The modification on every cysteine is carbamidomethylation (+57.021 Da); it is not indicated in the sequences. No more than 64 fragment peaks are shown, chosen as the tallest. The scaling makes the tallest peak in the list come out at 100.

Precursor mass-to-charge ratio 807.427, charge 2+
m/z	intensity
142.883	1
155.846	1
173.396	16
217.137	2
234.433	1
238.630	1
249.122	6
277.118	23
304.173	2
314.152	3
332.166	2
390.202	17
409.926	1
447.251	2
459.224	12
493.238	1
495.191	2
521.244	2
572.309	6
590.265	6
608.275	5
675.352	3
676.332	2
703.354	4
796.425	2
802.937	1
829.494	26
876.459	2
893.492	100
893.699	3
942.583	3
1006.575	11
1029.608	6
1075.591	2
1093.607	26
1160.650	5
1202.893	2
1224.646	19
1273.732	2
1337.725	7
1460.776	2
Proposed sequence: FEIMSIPTLM[Oxidation]LFR
Confidence: 0.99
Chemical formula: C75H120N16O19S2
Calculated mass: 1612.8357 Da
Explained intensity: 88%
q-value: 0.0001
From protein: Thioredoxin (trxA2, A0A0D8FT52)
Position in protein: 71-83
Protein's organism: Ferrimicrobium acidiphilum
Neutral mass: 1612.839 Da
Residues whose order the peaks leave open: F1-E2, P7-R13
Interpreted peaks:
249.12	a2
277.12	b2
314.15	int. IMS-18
332.17	int. IMS
390.20	b3
447.25	y7^2+
459.22	int. PTLM[Oxidation]
521.24	b4
572.31	int. PTLM[Oxidation]L
590.27	b5-18
608.28	b5
703.35	b6-18
829.49	y7-64
876.46	y7-17
893.49	y7
942.58	y8-64
1006.58	y8
1029.61	y9-64
1075.59	y9-18
1093.61	y9
1160.65	y10-64
1224.65	y10
1273.73	y11-64
1337.73	y11

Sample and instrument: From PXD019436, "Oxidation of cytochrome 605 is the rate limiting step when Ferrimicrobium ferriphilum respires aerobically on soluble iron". The sample is from Ferrimicrobium acidiphilum DSM 19497. Recorded for this sample: run type: fraction series; strain: DSM 19497; material: cells; fraction: basic reverse phase fraction 09. Cleavage enzyme: trypsin. Spectra from Orbitrap Fusion, fragmentation method HCD.